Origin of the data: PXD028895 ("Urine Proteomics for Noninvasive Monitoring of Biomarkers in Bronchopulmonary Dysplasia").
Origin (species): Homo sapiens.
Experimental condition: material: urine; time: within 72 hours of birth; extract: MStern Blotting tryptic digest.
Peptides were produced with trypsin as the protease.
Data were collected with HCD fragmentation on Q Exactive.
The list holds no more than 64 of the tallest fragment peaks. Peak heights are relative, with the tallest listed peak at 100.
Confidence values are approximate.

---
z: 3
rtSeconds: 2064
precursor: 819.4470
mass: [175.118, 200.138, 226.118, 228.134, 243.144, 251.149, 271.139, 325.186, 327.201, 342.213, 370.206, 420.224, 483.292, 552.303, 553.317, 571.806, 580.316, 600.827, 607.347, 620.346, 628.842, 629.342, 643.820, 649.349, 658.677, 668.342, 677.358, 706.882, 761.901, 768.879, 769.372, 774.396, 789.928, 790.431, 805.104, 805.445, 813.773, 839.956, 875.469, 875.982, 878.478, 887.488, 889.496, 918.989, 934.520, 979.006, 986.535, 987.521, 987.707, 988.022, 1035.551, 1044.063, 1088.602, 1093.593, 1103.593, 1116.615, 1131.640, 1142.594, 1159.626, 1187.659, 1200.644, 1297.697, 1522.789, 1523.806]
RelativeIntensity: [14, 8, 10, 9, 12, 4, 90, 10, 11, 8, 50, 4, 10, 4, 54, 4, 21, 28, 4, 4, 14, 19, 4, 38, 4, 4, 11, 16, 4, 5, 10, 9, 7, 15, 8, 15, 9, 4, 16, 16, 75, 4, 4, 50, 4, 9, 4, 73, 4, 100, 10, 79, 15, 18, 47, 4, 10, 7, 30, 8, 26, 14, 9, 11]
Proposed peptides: {"[Carbamyl]-NLVLHSARPGAPPPQPLDLQHR": "80%"}
Observed mass: 2455.319 Da
Labelled peaks: 175.118: y1, 226.118: int PQ, 243.144: a2, 251.149: int LH, 271.139: b2, 342.213: a3, 370.206: b3, 420.224: int PPPQ, 483.292: b4, 552.303: y9^2, 553.317: y4, 571.806: b11-NH3^2, 580.316: b11^2, 600.827: y10^2, 620.346: b5, 628.842: b12^2, 629.342: b12^2+i, 649.349: y11^2, 668.342: y5, 761.901: y14^2, 789.928: b15^2, 813.773: precursor-NH3^3, 839.956: y15^2, 875.469: y16^2, 878.478: y7, 918.989: y17^2, 934.520: b8, 979.006: y18-NH3^2, 987.521: y18^2, 988.022: y18^2+i, 1035.551: y19-NH3^2, 1044.063: y19^2, 1088.602: b10, 1093.593: y20^2, 1103.593: y9, 1142.594: b11-NH3, 1159.626: b11, 1200.644: y10, 1297.697: y11, 1522.789: y14